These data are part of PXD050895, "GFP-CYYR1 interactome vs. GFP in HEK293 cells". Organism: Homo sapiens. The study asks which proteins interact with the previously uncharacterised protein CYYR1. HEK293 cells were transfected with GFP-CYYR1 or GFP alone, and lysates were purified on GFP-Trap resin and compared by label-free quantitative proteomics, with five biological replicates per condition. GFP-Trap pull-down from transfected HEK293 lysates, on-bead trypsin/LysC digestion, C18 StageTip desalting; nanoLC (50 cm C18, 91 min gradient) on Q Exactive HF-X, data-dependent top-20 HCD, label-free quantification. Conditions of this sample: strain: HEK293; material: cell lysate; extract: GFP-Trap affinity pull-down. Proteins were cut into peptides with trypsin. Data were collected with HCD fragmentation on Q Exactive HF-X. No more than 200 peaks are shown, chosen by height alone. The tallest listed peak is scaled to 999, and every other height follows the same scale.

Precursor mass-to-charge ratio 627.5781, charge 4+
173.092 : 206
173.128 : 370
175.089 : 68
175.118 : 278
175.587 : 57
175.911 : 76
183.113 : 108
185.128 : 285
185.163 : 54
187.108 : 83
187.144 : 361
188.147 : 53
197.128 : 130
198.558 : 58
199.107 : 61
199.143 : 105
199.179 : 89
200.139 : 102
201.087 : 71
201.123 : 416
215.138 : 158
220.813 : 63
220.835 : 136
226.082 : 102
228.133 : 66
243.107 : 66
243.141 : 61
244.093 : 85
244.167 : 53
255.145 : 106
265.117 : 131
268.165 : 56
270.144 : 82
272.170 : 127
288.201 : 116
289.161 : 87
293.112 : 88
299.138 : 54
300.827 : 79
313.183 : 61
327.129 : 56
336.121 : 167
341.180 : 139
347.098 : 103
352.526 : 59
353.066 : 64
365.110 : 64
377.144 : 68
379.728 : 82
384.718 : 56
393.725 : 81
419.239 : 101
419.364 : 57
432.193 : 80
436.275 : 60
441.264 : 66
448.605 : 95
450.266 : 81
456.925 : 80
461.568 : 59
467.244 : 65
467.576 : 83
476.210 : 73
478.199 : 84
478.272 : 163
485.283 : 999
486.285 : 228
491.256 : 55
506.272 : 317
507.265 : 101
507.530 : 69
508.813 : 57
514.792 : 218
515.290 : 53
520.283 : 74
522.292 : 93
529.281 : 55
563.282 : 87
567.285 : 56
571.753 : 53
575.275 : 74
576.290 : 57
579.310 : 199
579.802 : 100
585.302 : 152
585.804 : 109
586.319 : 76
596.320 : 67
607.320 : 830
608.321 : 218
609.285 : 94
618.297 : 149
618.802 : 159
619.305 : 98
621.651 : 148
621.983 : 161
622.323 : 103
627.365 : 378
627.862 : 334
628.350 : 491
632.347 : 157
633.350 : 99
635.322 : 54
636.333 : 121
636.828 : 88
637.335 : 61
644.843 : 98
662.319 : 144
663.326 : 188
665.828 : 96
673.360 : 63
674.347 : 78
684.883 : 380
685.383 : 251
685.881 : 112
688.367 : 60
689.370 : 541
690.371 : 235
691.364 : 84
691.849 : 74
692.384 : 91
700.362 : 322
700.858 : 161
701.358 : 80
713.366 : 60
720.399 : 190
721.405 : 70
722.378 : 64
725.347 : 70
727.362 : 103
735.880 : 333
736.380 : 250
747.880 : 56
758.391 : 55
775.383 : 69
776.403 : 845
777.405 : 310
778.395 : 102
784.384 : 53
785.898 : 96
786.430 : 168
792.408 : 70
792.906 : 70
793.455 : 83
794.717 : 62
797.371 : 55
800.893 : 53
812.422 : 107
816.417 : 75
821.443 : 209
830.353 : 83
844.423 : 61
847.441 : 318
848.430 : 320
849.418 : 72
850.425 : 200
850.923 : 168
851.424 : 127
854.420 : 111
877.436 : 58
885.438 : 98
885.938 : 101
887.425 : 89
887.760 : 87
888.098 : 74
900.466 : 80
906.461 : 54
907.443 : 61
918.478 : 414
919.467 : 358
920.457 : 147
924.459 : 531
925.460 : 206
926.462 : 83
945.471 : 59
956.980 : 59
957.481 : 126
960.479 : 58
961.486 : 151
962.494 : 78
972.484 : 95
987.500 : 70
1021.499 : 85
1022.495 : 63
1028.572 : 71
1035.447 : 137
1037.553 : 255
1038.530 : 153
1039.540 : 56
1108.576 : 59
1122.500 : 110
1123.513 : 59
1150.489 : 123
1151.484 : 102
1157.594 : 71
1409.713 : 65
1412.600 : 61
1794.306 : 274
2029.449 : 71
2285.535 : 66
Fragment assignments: y1 = 175.118; y2 = 272.170; y3 = 419.239; y4 = 506.272; y5 = 607.320; y6 = 720.399; y7 = 821.443; y8 = 924.459; y9 = 1037.553; y10 = 1108.576; y17^2 = 961.486; b4 = 485.283; b4^2 = 243.141; b6 = 673.360; b7^2 = 393.725; b8^2 = 450.266; b9 = 1028.572; b9^2 = 514.792; b10^2 = 579.310; b11^2 = 636.333; b12^2 = 700.362; b12^3 = 467.244; b13^2 = 735.880; b21^3 = 778.395; y2-17 = 255.145; y8-17 = 907.443; y19-18^2 = 1038.530; b7-18^2 = 384.718; b8-18^2 = 441.264; b12-18^2 = 691.364; b12-17^2 = 691.849; b13-17^2 = 727.362; b16-18^2 = 885.438; b12^3+i = 467.576; b4+i = 486.285; b9^2+i = 515.290; y5+i = 608.321; b12^2+i = 700.858; b12^2+2i = 701.358; y6+i = 721.405; b13^2+i = 736.380; b16-18^2+i = 885.938; y8+i = 925.460; y8+2i = 926.462
Possible peptides:
1. RKEATSILEENQALCTITSFPR - 99%
Molecular formula: C107H179N31O36S
Calculated mass: 2506.2850 Da
Bond coverage: 18 of 21
Measured neutral mass: 2506.283 Da